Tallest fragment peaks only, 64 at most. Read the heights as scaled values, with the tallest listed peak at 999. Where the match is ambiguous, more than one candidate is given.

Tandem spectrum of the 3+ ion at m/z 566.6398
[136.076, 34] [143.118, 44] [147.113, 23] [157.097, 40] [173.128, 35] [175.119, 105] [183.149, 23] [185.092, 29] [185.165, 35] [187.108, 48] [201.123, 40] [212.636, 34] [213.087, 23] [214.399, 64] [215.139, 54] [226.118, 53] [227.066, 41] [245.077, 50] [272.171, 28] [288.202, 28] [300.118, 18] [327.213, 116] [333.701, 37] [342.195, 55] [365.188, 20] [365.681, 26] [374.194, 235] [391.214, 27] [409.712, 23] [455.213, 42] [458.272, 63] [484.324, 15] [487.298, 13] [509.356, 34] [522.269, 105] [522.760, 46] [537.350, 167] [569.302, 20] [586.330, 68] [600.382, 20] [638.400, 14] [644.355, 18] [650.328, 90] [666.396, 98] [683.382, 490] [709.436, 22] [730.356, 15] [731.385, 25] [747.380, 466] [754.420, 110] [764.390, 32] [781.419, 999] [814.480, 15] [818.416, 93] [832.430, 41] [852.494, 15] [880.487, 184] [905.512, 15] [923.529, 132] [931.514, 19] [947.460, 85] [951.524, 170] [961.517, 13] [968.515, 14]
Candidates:
- RGLPLEDVAPQSM[Oxidation]LR [0.99]
Mods: oxidation on M13; Chemical formula: C72H124N22O23S; Theoretical neutral mass: 1696.8930 Da; Backbone bonds with an ion: 11 of 14; Precursor neutral mass: 1696.898 Da; Residues the ladder does not order: R1-L3, S12-M13
Peak annotations: y1+ (175.119) | b4++ (212.636) | int PQ (226.118) | int ED-H2O (227.066) | int ED (245.077) | y2+ (288.202) | b3+ (327.213) | b6++ (333.701) | y6-CH4SO++ (342.195) | y6-H2O++ (365.188) | y6-NH3++ (365.681) | y6++ (374.194) | b7++ (391.214) | y7++ (409.712) | int PLED (455.213) | y4-CH4SO+ (458.272) | a5+ (509.356) | y4+ (522.269) | b5+ (537.350) | y5-CH4SO+ (586.330) | a6+ (638.400) | y5+ (650.328) | b6+ (666.396) | y6-CH4SO+ (683.382) | y6-NH3+ (730.356) | y6+ (747.380) | y7-CH4SO+ (754.420) | b7-NH3+ (764.390) | b7+ (781.419) | y7+ (818.416) | a8+ (852.494) | b8+ (880.487) | a9+ (923.529) | b9+ (951.524) | y9-CH4SO+ (968.515)

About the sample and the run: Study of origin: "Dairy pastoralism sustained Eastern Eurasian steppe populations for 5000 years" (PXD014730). Conditions of this sample: organism: Homo sapiens (ancient); material: dental calculus; extract: demineralized, SP3 protein extraction. Peptides were generated by digestion with trypsin. Spectra were acquired on Q Exactive.